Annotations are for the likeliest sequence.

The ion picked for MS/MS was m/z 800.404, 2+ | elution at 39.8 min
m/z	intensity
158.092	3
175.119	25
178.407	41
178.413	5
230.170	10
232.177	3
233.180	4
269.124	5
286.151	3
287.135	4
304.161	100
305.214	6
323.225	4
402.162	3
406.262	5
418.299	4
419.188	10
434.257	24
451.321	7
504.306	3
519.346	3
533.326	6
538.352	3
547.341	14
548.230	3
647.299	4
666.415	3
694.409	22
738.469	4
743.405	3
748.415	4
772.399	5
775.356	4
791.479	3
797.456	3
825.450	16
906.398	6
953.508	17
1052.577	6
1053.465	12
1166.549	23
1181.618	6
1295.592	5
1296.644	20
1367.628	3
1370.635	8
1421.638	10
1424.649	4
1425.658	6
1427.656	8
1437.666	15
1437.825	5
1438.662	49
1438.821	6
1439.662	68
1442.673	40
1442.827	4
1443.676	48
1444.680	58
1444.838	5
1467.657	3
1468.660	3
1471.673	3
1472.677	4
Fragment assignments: 175.119 y(1), 304.161 y(2), 419.188 y(3), 548.230 y(4), 647.299 y(5), 775.356 y(6), 906.398 y(7), 1053.465 y(8), 1166.549 y(9), 434.257 b(1), 547.341 b(2), 694.409 b(3), 825.450 b(4), 953.508 b(5), 1052.577 b(6), 1181.618 b(7), 1296.644 b(8), 158.092 y(1)-NH3, 286.151 y(2)-H2O, 287.135 y(2)-NH3, 402.162 y(3)-NH3, 406.262 a(1), 519.346 a(2), 666.415 a(3), 797.456 a(4), 305.214 tag ion
Shortlist:
* (tmtpro)-EIFMQVEDER | 99%
Elemental formula: C63[13C]7H111N15[15N]2O23S
Explained intensity: 42%
Bond coverage: 9 of 9
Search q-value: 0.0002
Measured neutral mass: 1598.793 Da

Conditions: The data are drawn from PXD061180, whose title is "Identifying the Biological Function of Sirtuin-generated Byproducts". The biological source of the sample is Homo sapiens. Sample details: strain: HCT116; material: cell lysate; extract: soluble fraction after 48-58 °C heat gradient; multiplexed treatments: water control, O-acetyl-ADP-ribose, ADP-ribose, nicotinamide, NAD, AMP (1 mM each). The proteins underwent trypsin digestion. Recorded with HCD fragmentation (instrument: Orbitrap Fusion Lumos).